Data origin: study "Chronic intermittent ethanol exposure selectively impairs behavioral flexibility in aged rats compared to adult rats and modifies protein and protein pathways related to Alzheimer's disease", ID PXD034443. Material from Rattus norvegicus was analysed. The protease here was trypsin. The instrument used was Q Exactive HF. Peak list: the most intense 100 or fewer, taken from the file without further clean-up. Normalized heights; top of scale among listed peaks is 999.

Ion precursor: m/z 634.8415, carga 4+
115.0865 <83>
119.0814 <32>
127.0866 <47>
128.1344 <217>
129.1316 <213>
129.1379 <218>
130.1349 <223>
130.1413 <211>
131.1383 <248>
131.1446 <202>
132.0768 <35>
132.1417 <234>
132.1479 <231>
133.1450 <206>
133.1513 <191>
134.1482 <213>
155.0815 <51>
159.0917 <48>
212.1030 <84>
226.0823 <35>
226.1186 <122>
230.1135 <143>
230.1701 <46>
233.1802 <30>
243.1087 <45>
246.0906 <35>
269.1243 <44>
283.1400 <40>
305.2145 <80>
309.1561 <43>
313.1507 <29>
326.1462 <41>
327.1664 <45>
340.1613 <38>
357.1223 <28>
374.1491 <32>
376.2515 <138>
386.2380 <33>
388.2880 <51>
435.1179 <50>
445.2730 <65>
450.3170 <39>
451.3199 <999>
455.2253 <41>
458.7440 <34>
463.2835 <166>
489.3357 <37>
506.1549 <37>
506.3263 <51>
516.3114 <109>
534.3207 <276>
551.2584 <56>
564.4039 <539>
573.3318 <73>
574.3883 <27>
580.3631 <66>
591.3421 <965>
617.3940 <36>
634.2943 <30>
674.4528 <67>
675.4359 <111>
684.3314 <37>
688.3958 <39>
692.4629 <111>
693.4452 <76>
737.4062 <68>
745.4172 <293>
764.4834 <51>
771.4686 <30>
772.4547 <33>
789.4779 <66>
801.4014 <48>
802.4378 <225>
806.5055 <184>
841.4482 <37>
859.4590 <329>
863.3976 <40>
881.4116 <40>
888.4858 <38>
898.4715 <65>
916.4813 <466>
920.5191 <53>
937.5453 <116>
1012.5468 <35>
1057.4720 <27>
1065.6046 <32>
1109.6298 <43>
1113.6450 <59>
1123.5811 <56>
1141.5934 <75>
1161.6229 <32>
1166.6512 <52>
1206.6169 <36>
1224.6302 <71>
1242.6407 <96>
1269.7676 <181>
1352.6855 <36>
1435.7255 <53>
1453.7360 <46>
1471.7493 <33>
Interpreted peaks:
  451.3199 y1 +K[TMTpro]
  564.4039 y2 +L
  692.4629 y3 +Q
  806.5055 y4 +N
  937.5453 y5 +M
  1065.6046 y6 +Q
  1166.6512 y7 +T
  376.2515 b1 +[TMTpro]-A
  463.2835 b2 +S
  534.3207 b3 +A
  591.3421 b4 +G
  688.3958 b5 +P
  745.4172 b6 +G
  802.4378 b7 +G
  859.4590 b8 +G
  916.4813 b9 +G
  1141.5934 b11 +PQ
  1242.6407 b12 +T
  1471.7493 b14 +QT
  674.4528 y3-H2O
  675.4359 y3-NH3
  789.4779 y4-NH3
  920.5191 y5-NH3
  445.2730 b2-H2O
  516.3114 b3-H2O
  573.3318 b4-H2O
  841.4482 b8-H2O
  898.4715 b9-H2O
  1123.5811 b11-H2O
  1224.6302 b12-H2O
  1352.6855 b13-H2O
  1453.7360 b14-H2O
  506.3263 a3
  888.4858 a9
  127.0866 int(GP-CO)
  155.0815 int(GP)
  212.1030 int(GPG)
  226.1186 int(PQ)
  230.1135 int(QT)
  243.1087 int(NQ)
  246.0906 int(MN)
  269.1243 int(GPGG)
  283.1400 int(GPQ)
  309.1561 int(PQT-H2O)
  313.1507 int(SAGP)
  326.1462 int(PGGGG)
  327.1664 int(PQT)
  340.1613 int(GGPQ)
  374.1491 int(QMN)
  455.2253 int(PQTQ)
  684.3314 int(PQTQTQ)
  305.2145 cleaved tag
  128.1344 reporter
  129.1316 reporter
  129.1379 reporter
  130.1349 reporter
  130.1413 reporter
  131.1383 reporter
  131.1446 reporter
  132.1417 reporter
  132.1479 reporter
  133.1450 reporter
  133.1513 reporter
  134.1482 reporter
First choice: [TMTpro]-ASAGPGGGGPQTQTQMNQLK[TMTpro] (confidence 99%)
Bonds covered: 18 of 19
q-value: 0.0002
Species: Rattus norvegicus
Measured neutral mass: 2535.337 Da